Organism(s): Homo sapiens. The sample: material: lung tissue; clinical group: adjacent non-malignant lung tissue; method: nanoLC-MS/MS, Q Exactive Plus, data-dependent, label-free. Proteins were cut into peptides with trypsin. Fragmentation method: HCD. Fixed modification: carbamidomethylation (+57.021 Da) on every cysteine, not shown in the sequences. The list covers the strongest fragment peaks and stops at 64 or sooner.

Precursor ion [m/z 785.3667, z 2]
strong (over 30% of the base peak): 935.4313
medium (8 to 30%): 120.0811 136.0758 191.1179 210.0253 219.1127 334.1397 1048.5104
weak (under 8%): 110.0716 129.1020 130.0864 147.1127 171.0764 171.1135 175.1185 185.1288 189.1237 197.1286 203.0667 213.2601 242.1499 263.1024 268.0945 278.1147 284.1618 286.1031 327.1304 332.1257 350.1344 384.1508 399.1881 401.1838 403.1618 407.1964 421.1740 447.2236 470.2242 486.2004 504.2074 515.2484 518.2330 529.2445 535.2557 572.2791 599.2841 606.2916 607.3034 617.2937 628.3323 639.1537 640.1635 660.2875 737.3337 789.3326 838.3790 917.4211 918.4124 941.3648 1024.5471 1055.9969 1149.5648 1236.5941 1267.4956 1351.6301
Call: AFN[Deamidated]STLPTMAQMEK
Reliability: 0.99
Competing matches: none in contention
Modified residues: deamidation on N3
Chemical formula: C67H108N16O23S2
Theoretical neutral mass: 1568.7215 Da
Source protein: CD44 antigen (CD44, P16070)
Location: 55-68
Species: Homo sapiens
Ion assignments: F immonium 120.0811, y1-H2O 129.1020, y1-NH3 130.0864, y1 147.1127, a2 191.1179, int N[Deamidated]S 203.0667, b2 219.1127, int FN[Deamidated] 263.1024, int FN[Deamidated]S-H2O 332.1257, b3 334.1397, int FN[Deamidated]S 350.1344, int PTMA 401.1838, b4-H2O 403.1618, y3 407.1964, b4 421.1740, b5-H2O 504.2074, y4-NH3 518.2330, int PTMAQ 529.2445, y4 535.2557, y5 606.2916, b6-H2O 617.2937, int PTMAQM 660.2875, y6 737.3337, y7 838.3790, y8-H2O 917.4211, y8-NH3 918.4124, y8 935.4313, y9 1048.5104, y10 1149.5648, y11 1236.5941, y12 1351.6301